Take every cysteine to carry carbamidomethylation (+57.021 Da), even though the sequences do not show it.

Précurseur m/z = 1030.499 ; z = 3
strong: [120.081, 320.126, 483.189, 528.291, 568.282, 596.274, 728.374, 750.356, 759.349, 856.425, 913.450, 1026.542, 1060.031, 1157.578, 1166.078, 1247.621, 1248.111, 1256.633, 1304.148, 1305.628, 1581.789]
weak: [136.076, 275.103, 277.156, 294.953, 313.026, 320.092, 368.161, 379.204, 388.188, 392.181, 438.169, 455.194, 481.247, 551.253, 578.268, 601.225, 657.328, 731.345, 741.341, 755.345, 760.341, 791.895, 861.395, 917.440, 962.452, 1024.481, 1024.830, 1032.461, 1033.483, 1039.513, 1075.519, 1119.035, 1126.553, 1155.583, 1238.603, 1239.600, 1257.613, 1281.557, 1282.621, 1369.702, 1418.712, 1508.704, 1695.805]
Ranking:
1. DGFYLYPDGKTHNPDLTELGQAEPQQR | 0.99
Modified residues: none
Calculated monoisotopic mass: 3088.4526 Da
Protein: E3 ubiquitin-protein ligase CBL-C (CBLC, Q9ULV8)
Location: 304-330
Taxon: Homo sapiens
Observed mass: 3088.475 Da
Marked peaks: 120.081 is immonium F; 136.076 is immonium Y; 277.156 is internal YL; 320.126 is b3; 368.161 is internal GFY; 455.194 is a4; 481.247 is internal GFYL; 483.189 is b4; 528.291 is y4; 568.282 is a5; 578.268 is b5-H2O; 596.274 is b5; 657.328 is y5; 728.374 is y6; 731.345 is a6; 759.349 is b6; 856.425 is y7; 913.450 is y8; 917.440 is b16 2+; 1024.481 is precursor-H2O 3+; 1024.830 is precursor-NH3 3+; 1026.542 is y9; 1032.461 is b18 2+; 1060.031 is y19 2+; 1155.583 is y10; 1157.578 is y21-NH3 2+; 1166.078 is y21 2+; 1238.603 is y11-H2O; 1239.600 is y11-NH3; 1247.621 is y22 2+; 1248.111 is y22 2+ iso1; 1256.633 is y11; 1304.148 is y23 2+; 1369.702 is y12; 1508.704 is b13; 1581.789 is y14; 1695.805 is y15

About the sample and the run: The analysed material came from Homo sapiens. Peptides were produced with trypsin as the protease. Acquired with HCD fragmentation.